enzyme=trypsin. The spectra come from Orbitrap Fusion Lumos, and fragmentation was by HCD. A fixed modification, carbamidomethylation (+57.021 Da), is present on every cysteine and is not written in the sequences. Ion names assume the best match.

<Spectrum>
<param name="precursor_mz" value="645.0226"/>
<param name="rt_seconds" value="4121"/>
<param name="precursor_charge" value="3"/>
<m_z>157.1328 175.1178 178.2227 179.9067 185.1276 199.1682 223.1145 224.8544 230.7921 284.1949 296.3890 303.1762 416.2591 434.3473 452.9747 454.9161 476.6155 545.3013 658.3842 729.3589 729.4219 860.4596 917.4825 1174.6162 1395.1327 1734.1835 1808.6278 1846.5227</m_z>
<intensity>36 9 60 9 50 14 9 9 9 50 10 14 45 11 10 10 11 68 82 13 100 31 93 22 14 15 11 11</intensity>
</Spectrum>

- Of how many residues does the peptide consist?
  The peptide is 19 residues long.

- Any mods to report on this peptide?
  Modifications to report: none.

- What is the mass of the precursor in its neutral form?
  With 1.00728 as the proton mass, (m/z − 1.00728) × 3 = 1932.046 Da.

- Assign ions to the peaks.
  [(175.12, "y1 +R"), (303.18, "y2 +Q"), (416.26, "y3 +L"), (545.30, "y4 +E"), (658.38, "y5 +I"), (729.42, "y6 +A"), (860.46, "y7 +M"), (917.48, "y8 +G"), (1174.62, "y11 +SGL"), (185.13, "b2 +AL"), (284.19, "b3 +V"), (157.13, "a2")]

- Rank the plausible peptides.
  ALVIGTGFSGLGMAIELQR (99%)

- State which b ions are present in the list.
  b2 and b3.